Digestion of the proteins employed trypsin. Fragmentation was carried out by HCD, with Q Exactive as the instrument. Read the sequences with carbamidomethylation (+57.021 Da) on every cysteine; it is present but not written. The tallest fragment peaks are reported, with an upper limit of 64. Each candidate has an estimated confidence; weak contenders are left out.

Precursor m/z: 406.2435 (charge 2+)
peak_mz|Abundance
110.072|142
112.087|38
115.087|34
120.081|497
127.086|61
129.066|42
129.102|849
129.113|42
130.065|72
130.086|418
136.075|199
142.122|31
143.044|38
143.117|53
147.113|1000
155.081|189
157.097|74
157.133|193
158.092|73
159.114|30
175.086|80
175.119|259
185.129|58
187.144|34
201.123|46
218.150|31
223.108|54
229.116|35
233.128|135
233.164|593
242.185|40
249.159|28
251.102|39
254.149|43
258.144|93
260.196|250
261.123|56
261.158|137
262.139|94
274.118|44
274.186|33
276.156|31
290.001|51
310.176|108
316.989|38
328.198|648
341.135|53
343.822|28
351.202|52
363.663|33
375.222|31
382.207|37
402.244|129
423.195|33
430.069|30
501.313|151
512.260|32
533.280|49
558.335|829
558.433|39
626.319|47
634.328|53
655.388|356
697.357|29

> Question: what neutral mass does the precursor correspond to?
810.472 Da, which is the difference m/z − 1.00728 multiplied by 2.

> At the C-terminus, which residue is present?
R (arginine).

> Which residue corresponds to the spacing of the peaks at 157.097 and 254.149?
The gap comes to 97.052. The residue that fits is proline (P), residue mass 97.053.

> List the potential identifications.
GVPGVQVR
Assignment confidence: confident
Also possible: none in contention

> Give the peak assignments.
imm R-17	112.087
a2	129.102
imm R	129.113
b2	157.097
y1-17	158.092
y1	175.119
b3	254.149
y2	274.186
y6(2+)	328.198
int. PGVQ	382.207
y3	402.244
y4	501.313
y5	558.335
y6	655.388

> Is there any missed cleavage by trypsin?
None present.